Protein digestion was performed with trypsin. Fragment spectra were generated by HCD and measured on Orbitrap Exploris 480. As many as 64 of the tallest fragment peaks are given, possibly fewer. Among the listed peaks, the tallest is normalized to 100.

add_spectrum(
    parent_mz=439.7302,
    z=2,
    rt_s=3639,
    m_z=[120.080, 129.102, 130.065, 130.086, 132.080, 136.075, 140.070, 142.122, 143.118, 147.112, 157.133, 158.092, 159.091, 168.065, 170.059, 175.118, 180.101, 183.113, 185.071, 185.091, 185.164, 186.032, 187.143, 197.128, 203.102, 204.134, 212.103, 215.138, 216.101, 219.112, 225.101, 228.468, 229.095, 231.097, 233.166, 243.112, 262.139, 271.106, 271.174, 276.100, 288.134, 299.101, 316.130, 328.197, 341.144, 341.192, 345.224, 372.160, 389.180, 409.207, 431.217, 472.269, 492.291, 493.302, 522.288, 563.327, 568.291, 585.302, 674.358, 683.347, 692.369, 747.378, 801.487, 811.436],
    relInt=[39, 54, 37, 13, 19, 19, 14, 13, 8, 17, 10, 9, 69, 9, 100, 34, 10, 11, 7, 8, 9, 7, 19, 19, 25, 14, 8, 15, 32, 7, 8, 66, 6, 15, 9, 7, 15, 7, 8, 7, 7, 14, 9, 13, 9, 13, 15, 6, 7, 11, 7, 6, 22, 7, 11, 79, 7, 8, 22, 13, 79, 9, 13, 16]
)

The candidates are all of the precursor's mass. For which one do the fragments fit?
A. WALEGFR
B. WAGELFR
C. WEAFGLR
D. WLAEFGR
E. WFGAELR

Candidate C. b and y ion matches: 2 for A, 2 for B, 6 for C, 2 for D and 2 for E.

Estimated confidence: firm
Annotation: 120.080 immonium F | 158.092 y1-NH3 | 159.091 immonium W | 175.118 y1 | 271.174 y2-NH3 | 288.134 a2 | 316.130 b2 | 328.197 y3-NH3 | 345.224 y3 | 431.217 precursor-NH3++ | 492.291 y4 | 563.327 y5 | 674.358 y6-H2O | 692.369 y6